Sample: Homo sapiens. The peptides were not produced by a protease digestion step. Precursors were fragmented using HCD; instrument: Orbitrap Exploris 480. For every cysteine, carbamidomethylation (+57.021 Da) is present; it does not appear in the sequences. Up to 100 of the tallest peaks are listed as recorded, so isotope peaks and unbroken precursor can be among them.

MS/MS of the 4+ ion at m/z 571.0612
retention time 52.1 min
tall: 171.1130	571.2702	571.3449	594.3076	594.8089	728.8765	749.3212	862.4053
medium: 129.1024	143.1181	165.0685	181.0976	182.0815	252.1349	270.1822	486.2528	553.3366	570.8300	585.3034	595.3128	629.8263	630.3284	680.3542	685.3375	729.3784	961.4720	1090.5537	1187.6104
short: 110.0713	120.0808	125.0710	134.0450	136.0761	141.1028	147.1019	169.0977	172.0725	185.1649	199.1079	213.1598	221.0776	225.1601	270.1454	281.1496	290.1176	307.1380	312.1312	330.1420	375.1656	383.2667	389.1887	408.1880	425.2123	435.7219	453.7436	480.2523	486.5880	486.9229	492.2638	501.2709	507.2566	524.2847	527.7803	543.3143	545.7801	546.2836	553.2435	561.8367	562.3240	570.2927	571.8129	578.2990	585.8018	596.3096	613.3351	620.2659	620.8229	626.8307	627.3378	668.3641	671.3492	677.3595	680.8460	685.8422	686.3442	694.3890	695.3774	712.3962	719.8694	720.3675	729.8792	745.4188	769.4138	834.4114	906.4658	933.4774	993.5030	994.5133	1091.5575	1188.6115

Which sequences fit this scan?
AVVLNGGTIPTAPPSHTGRHLW
P(correct): 99%
Lower-ranked matches: -

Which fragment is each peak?
mz,ion
668.3641,y5
769.4138,y6
906.4658,y7
453.7436,y7++
993.5030,y8
1090.5537,y9
545.7801,y9++
1187.6104,y10
594.3076,y10++
629.8263,y11++
680.3542,y12++
728.8765,y13++
486.2528,y13+++
671.3492,y19+++
171.1130,b2
270.1822,b3
383.2667,b4
712.3962,b8
585.3034,y10-H2O++
620.8229,y11-H2O++
719.8694,y13-H2O++
694.3890,b8-H2O
695.3774,b8-NH3
143.1181,a2
141.1028,internal AP-CO
169.0977,internal AP
172.0725,internal NG
181.0976,internal PT-H2O
185.1649,internal VL-CO
199.1079,internal PT
213.1598,internal VL
252.1349,internal PTA-H2O
270.1454,internal PTA
330.1420,internal NGGT
110.0713,imm. H
486.5880,y13+++ isotope
486.9229,y13+++ 2nd isotope
546.2836,y9++ isotope
585.8018,y10-H2O++ isotope
594.8089,y10++ isotope
595.3128,y10++ 2nd isotope
630.3284,y11++ isotope
720.3675,y13-H2O++ isotope
729.3784,y13++ isotope
729.8792,y13++ 2nd isotope
994.5133,y8 isotope
1091.5575,y9 isotope
1188.6115,y10 isotope